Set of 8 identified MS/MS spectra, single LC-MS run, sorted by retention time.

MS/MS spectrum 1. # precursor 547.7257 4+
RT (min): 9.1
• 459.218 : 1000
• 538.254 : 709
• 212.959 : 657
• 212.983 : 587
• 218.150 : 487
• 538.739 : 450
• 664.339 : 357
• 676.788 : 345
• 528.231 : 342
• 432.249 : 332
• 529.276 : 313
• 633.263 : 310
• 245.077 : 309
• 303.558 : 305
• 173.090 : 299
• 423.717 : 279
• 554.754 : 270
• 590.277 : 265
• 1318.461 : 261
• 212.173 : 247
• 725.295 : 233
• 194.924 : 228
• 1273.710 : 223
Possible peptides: {"KGASDC[Propionamide]SDDEM[Oxidation]DGKADGAEAK picked at isotope +1": "strong, 90%"}
Elemental formula: C83H135N25O40S2
Calculated mass: 2185.8740 Da
Bond coverage: 7 of 20
Observed mass: 2186.874 Da (M+1 peak)
Fragment matches: 218.150 y2, 423.717 y9++, 459.218 b5, 554.754 y11++, 590.277 y6, 633.263 b6, 676.788 y13++, 725.295 y14-H2O++

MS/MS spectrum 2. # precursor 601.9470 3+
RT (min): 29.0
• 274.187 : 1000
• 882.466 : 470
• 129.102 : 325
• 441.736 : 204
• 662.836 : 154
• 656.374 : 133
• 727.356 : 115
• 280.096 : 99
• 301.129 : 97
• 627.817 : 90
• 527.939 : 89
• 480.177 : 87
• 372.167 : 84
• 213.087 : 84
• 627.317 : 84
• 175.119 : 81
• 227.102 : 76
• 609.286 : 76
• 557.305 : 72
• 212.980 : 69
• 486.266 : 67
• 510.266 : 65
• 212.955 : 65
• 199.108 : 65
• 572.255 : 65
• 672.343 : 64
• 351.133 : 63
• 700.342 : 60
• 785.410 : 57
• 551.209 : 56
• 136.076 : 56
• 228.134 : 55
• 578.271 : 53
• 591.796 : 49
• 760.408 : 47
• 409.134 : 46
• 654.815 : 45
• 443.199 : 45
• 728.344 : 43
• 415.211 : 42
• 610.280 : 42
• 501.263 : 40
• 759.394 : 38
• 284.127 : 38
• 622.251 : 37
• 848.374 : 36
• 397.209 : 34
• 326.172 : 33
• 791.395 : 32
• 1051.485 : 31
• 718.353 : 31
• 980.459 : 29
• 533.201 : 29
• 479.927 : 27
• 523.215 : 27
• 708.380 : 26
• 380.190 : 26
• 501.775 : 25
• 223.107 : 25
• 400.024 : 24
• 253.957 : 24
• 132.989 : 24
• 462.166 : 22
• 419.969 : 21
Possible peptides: {"AC[Trioxidation]KEAAYHPEVAPDVR": "strong, 85%"}
Elemental formula: C76H118N22O27S
Calculated mass: 1802.8257 Da
Bond coverage: 14 of 15
Observed mass: 1802.819 Da
Fragment matches: 136.076 imm(Y), 175.119 y1, 199.108 internal PE-CO, 213.087 internal PD, 227.102 internal PE, 274.187 y2, 280.096 internal C[Trioxidation]K, 301.129 internal YH, 326.172 internal PEV, 351.133 b3, 372.167 internal AYH, 397.209 internal PEVA, 441.736 y8++, 462.166 b4-H2O, 480.177 b4, 486.266 y4, 501.263 y9-H2O++, 510.266 y9++, 523.215 a5, 527.939 y14+++, 533.201 b5-H2O, 551.209 b5, 557.305 y5, 578.271 y15+++, 591.796 y10++, 609.286 internal PEVAPD, 622.251 b6, 627.317 y11++, 627.817 y11++ iso1, 656.374 y6, 662.836 y12++, 718.353 y13-H2O++, 727.356 y13++, 785.410 y7, 791.395 y14++, 882.466 y8

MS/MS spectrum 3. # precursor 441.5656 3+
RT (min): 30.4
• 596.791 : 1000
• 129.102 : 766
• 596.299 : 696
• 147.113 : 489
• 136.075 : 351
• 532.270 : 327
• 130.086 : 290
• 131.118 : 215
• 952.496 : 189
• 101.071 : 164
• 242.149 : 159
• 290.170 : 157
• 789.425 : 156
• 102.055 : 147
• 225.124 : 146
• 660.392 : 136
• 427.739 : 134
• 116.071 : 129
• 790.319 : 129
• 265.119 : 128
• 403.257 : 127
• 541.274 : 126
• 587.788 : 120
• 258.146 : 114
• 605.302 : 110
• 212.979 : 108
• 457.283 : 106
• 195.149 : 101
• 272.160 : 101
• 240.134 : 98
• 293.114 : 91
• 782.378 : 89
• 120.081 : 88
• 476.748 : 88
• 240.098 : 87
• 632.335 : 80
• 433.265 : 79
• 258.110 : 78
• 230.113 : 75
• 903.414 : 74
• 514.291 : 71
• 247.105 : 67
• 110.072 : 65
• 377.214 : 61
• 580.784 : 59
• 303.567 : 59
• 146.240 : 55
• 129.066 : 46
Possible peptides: {"IQEYEKELE[Methyl]K": "strong, 90%"}
Elemental formula: C59H95N13O21
Calculated mass: 1321.6765 Da
Bond coverage: 7 of 9
Observed mass: 1321.675 Da
Fragment matches: 101.071 imm(Q), 102.055 imm(E), 129.102 y1-H2O, 130.086 y1-NH3, 136.075 imm(Y), 147.113 y1, 225.124 b2-NH3, 230.113 internal QE-CO, 240.098 internal QE-H2O, 240.134 internal EK-H2O, 242.149 b2, 258.110 internal QE, 258.146 internal EK, 265.119 internal EY-CO, 272.160 y2-H2O, 290.170 y2, 293.114 internal EY, 403.257 y3, 476.748 y7++, 514.291 y4-H2O, 532.270 y8-H2O++, 541.274 y8++, 596.299 y9-H2O++, 596.791 y9-NH3++, 605.302 y9++, 660.392 y5, 903.414 b7-NH3, 952.496 y7

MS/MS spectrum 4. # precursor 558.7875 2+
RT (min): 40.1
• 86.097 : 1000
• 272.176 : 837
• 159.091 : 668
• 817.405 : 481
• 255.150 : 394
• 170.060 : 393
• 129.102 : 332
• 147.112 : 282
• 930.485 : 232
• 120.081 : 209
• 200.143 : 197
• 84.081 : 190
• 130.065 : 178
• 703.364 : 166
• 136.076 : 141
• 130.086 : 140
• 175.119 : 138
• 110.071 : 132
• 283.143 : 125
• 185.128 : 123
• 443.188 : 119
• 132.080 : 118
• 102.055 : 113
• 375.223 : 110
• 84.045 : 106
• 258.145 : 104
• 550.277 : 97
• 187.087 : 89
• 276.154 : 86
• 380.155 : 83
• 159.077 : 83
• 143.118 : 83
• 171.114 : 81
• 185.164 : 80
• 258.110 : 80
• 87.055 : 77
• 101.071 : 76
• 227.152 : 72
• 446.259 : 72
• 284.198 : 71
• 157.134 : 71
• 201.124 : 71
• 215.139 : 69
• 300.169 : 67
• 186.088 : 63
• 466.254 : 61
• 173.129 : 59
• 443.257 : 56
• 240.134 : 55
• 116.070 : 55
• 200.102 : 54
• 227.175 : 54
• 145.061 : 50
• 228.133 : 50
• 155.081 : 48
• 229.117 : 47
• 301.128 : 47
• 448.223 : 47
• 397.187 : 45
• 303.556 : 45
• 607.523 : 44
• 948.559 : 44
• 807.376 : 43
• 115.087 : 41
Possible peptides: {"WLNE[Methyl]NAVEK": "strong, 90%"}
Elemental formula: C50H77N13O16
Calculated mass: 1115.5611 Da
Bond coverage: 7 of 8
Observed mass: 1115.560 Da
Fragment matches: 84.045 imm(E-H2O), 84.081 imm(K-NH3), 86.097 imm(L/I), 87.055 imm(N), 102.055 imm(E), 129.102 y1-H2O, 130.086 y1-NH3, 143.118 internal AV-CO, 147.112 y1, 159.091 imm(W), 171.114 internal AV, 186.088 internal NA, 201.124 internal VE-CO, 228.133 internal LN, 229.117 internal VE, 258.110 internal NE[Methyl], 258.145 y2-H2O, 272.176 a2, 276.154 y2, 300.169 b2, 375.223 y3, 397.187 b3-NH3, 443.188 internal NE[Methyl]NA, 446.259 y4, 550.277 p-NH3++, 703.364 y6, 817.405 y7, 930.485 y8

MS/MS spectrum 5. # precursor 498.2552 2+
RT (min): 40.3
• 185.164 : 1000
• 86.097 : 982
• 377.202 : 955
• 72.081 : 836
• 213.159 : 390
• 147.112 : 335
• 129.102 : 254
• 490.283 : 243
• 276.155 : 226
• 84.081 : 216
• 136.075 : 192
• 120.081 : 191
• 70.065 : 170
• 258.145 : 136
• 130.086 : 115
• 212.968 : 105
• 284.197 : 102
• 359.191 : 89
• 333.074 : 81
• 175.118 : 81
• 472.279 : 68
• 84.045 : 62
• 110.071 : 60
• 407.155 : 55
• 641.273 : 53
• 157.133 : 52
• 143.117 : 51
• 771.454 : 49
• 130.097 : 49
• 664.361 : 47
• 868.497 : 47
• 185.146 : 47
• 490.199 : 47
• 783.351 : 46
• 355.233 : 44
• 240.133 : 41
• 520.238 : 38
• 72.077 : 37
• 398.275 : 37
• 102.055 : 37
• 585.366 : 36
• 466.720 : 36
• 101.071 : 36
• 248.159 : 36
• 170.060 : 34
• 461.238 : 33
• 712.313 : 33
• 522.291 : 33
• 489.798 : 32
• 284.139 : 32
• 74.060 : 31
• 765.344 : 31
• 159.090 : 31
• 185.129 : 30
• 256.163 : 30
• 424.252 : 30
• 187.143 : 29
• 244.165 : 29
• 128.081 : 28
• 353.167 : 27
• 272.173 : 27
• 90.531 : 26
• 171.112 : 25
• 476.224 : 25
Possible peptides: {"VLAAC[Trioxidation]LTEK": "strong, 90%"}
Elemental formula: C41H74N10O16S
Calculated mass: 994.5005 Da
Bond coverage: 7 of 8
Observed mass: 994.496 Da
Fragment matches: 72.081 imm(V), 74.060 imm(T), 84.045 imm(E-H2O), 84.081 imm(K-NH3), 86.097 imm(L/I), 102.055 imm(E), 129.102 y1-H2O, 130.086 y1-NH3, 147.112 y1, 157.133 internal LA-CO, 185.129 internal LA, 185.164 a2, 213.159 b2, 256.163 internal LAA, 258.145 y2-H2O, 276.155 y2, 284.197 b3, 355.233 b4, 359.191 y3-H2O, 377.202 y3, 407.155 internal LAAC[Trioxidation], 472.279 y4-H2O, 490.283 y4, 641.273 y5, 712.313 y6, 765.344 y7-H2O, 783.351 y7

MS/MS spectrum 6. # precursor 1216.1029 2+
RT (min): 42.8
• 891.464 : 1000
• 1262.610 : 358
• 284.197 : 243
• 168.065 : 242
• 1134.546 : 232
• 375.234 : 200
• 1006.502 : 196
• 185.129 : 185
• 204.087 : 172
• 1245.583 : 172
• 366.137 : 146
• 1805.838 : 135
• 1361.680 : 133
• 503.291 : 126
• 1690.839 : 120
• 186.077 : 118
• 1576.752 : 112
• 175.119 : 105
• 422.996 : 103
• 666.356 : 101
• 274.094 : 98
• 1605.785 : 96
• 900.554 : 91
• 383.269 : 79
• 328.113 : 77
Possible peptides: {"ALVVNQDNSQVQQDPQYQSLR picked at isotope +1": "strong, 95%"}
Elemental formula: C102H164N32O37
Calculated mass: 2429.1935 Da
Bond coverage: 15 of 20
Observed mass: 2430.191 Da (M+1 peak)
Fragment matches: 175.119 y1, 185.129 b2, 284.197 b3, 375.234 y3, 383.269 b4, 503.291 y4, 666.356 y5, 891.464 y7, 1006.502 y8, 1134.546 y9, 1245.583 y10-NH3, 1262.610 y10, 1361.680 y11, 1576.752 y13, 1690.839 y14, 1805.838 y15

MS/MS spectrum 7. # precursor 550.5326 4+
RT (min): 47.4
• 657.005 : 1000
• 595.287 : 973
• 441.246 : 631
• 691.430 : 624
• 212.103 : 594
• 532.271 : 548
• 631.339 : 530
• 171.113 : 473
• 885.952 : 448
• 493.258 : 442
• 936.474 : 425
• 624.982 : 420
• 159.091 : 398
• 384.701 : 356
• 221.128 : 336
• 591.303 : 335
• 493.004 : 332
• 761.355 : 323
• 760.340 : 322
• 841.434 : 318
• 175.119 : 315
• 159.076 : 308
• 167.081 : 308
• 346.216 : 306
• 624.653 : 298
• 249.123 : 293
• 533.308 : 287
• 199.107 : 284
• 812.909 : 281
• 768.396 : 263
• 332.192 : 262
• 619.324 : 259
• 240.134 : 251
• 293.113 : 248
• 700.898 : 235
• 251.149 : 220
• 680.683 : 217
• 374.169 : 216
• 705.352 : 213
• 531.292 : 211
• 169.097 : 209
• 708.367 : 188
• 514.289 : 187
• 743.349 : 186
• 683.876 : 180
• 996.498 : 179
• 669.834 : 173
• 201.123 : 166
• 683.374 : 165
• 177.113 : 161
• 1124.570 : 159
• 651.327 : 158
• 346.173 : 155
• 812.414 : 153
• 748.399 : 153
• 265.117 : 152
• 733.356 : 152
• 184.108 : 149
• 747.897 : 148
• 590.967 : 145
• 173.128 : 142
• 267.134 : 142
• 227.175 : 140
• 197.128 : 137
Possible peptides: {"GTAPTFEEKLQDLHVAEGQK picked at isotope +1": "very strong, 99%"}
Elemental formula: C96H152N26O33
Calculated mass: 2197.1015 Da
Bond coverage: 15 of 19
Observed mass: 2198.101 Da (M+1 peak)
Fragment matches: 159.076 b2, 212.103 b3-H2O, 332.192 y3, 346.173 internal PTF, 384.701 y7++, 441.246 y8++, 493.004 y17++++, 493.258 y17++++ iso1, 532.271 y5, 590.967 y15+++, 591.303 y15+++ iso1, 619.324 y11++, 624.653 y16+++, 624.982 y16+++ iso1, 631.339 y6, 657.005 y17+++, 680.683 y18+++, 683.374 y12++, 683.876 y12++ iso1, 747.897 y13++, 748.399 y13++ iso1, 768.396 y7, 812.414 y14++, 812.909 y14++ iso1, 885.952 y15++, 936.474 y16++, 996.498 y9, 1124.570 y10

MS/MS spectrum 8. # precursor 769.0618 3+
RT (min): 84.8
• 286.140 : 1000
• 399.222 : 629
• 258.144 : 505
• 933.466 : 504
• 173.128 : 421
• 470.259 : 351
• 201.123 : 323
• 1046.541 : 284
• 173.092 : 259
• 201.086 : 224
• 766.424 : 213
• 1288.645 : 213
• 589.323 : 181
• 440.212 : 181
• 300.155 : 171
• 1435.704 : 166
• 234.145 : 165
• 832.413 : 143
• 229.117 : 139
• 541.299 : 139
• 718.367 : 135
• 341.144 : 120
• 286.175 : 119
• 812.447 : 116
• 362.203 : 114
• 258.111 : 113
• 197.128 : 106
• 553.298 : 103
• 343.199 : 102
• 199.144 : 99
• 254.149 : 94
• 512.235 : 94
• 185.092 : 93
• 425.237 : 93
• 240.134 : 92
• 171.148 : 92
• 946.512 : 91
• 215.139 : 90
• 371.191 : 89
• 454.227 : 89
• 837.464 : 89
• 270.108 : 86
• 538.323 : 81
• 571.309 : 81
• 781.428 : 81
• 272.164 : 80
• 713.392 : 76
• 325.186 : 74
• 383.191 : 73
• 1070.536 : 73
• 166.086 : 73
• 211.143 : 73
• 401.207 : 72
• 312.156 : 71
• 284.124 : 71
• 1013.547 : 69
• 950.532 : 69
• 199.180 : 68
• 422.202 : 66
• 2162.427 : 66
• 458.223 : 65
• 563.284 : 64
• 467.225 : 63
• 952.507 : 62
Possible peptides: {"[Formyl]-SGILAAESIFNQLTNENLQSK": "strong, 90%"}
Elemental formula: C99H161N27O36
Calculated mass: 2304.1598 Da
Bond coverage: 13 of 20
Observed mass: 2304.164 Da
Fragment matches: 173.092 y3-NH3++, 173.128 internal SI-CO, 197.128 internal LT-H2O, 201.086 internal AE, 201.123 internal SI, 215.139 internal LT, 234.145 y2, 258.144 a3, 286.140 b3, 325.186 internal QLT-H2O, 343.199 internal QLT, 362.203 y3, 399.222 b4, 458.223 y8-H2O++, 470.259 b5, 541.299 b6, 571.309 y5-H2O, 589.323 y5, 718.367 y6, 832.413 y7, 933.466 y8, 1046.541 y9, 1288.645 y11, 1435.704 y12

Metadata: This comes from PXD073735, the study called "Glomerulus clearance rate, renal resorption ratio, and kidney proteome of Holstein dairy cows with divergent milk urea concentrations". Material from Bos taurus was analysed. The sample: strain: German Holstein; material: kidney cortex and medulla; medium: total mixed ration, 15% crude protein. Digestion of the proteins employed trypsin. Acquisition instrument: Q Exactive HF.